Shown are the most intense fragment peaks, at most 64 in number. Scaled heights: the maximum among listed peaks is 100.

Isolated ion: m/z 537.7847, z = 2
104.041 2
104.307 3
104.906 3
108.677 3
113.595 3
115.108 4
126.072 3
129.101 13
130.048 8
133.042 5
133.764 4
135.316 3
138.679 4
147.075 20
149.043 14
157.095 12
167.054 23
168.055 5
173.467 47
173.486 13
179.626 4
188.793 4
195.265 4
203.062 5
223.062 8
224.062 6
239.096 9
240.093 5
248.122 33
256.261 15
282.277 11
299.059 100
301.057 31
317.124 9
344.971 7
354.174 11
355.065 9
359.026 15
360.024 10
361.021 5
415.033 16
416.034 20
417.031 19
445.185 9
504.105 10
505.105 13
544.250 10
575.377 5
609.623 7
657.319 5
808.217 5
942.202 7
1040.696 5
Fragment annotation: 129.101 = a1; 130.048 = y1-NH3; 133.042 = imm. C(cam); 147.075 = y1; 157.095 = b1; 248.122 = y2; 445.185 = b4; 544.250 = b5
Likeliest peptide: (carb)-LAC(cam)GVIGITQ
Posterior probability: 90%
Other contenders: nothing close
Mass error: +0.9 ppm; Matched intensity: 18%; Cleavages seen: 5 of 9; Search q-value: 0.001; Species: Labeo rohita

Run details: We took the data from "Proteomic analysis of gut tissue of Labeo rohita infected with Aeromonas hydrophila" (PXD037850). Sample species: Labeo rohita. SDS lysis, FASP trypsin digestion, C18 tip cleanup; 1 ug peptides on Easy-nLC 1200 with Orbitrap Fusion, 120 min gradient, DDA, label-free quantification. Sample details: material: intestine tissue; treatment: vehicle (PBS injection); time: 48 hours post infection. The peptides result from digestion with trypsin. Measured on Orbitrap Fusion (HCD).